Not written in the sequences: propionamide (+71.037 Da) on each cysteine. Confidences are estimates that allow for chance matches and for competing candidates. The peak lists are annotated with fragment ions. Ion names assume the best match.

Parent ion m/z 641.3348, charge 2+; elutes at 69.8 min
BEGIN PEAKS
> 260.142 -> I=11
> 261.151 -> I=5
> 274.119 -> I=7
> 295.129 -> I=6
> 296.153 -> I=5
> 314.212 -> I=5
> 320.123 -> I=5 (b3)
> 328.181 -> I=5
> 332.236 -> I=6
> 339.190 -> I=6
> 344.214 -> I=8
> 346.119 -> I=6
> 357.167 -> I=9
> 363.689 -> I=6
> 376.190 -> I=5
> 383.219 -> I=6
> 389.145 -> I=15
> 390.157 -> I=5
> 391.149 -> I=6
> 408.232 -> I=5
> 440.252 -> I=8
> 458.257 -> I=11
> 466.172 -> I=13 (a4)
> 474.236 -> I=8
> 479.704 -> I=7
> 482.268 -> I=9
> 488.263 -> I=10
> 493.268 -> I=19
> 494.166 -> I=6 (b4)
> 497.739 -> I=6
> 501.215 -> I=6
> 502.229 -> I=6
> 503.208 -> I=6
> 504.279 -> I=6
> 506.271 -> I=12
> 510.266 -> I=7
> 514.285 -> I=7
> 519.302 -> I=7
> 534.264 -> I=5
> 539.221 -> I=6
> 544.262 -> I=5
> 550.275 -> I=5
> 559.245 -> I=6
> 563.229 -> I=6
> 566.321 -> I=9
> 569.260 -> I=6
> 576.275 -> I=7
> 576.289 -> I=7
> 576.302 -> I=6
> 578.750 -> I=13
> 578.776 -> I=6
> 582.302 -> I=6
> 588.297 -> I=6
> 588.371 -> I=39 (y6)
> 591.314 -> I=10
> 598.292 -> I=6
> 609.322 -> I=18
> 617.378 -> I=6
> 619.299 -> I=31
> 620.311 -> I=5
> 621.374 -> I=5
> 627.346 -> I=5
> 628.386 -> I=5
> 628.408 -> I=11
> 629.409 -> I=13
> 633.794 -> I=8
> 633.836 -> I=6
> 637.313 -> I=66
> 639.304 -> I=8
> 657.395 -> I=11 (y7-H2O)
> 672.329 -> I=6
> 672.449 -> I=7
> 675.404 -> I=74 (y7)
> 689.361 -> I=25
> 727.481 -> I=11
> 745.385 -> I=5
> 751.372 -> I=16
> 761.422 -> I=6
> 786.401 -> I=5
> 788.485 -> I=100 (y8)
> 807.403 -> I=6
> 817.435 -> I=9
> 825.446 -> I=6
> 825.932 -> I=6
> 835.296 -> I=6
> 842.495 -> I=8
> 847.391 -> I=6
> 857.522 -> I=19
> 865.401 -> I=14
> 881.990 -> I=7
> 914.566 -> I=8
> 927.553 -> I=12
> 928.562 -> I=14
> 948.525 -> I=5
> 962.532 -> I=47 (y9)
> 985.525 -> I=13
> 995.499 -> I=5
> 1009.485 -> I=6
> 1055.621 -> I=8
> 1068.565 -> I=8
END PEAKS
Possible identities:
* DGFCLSGSILAK: 90%
Modified residues: only the fixed ones
Formula: C56H92N14O18S
Error: +9.0 ppm
Share of listed intensity explained: 27%
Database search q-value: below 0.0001
From protein: Oxysterol-binding protein-related protein 8 (OSBPL8, Q9BZF1)
Residues: 528-539
Order not fixed by the main ion series: D1-F3, G7-K12
Likely interfering peptide: HPALSMPMQAEVTLVAPK, charge 3, m/z 640.67; its peaks: 506.271 b5, 637.313 b6, 865.401 b8, 927.553 y9

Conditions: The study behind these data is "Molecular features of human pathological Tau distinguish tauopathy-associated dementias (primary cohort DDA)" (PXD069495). The analysed material came from Homo sapiens. Conditions of this sample: material: cerebral cortex; clinical group: chronic traumatic encephalopathy; extract: sarkosyl-insoluble fraction. Peptides were produced with trypsin as the protease. MS used: timsTOF Pro.